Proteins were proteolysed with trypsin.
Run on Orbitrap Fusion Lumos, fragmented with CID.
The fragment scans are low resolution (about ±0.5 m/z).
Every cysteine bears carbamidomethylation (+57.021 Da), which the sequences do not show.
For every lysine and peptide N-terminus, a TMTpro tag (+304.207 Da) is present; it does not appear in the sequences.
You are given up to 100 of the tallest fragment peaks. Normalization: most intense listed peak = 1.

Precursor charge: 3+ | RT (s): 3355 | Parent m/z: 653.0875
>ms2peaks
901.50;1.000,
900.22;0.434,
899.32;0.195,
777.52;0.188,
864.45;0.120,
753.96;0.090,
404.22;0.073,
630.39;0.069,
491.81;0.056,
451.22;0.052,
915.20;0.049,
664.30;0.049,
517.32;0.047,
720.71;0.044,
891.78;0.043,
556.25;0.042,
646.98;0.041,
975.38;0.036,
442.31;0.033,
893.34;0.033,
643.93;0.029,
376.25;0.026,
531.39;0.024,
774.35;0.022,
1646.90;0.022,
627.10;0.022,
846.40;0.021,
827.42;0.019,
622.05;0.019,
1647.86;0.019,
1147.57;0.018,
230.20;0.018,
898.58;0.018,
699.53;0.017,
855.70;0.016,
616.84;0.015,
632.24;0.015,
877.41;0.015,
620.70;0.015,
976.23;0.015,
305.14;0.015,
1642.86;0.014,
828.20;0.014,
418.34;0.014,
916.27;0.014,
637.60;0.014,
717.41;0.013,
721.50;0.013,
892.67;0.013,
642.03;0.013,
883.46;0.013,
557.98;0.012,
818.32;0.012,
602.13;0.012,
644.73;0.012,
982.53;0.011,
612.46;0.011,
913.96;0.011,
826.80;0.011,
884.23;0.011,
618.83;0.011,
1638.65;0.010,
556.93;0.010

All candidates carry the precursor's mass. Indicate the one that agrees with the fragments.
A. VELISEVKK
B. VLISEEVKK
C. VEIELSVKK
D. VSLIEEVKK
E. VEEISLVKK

VLISEEVKK, listed as B.

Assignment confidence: very strong
What each peak is: 451.22 -> y1 | 442.31 -> y2^2+ | 491.81 -> y3^2+ | 556.25 -> y4^2+ | 664.30 -> y6^2+ | 720.71 -> y7^2+ | 777.52 -> y8^2+ | 404.22 -> b1 | 517.32 -> b2 | 630.39 -> b3 | 717.41 -> b4 | 846.40 -> b5 | 975.38 -> b6 | 753.96 -> b8^2+ | 376.25 -> a1 | 646.98 -> precursor-H2O^3+ | 976.23 -> b6 13C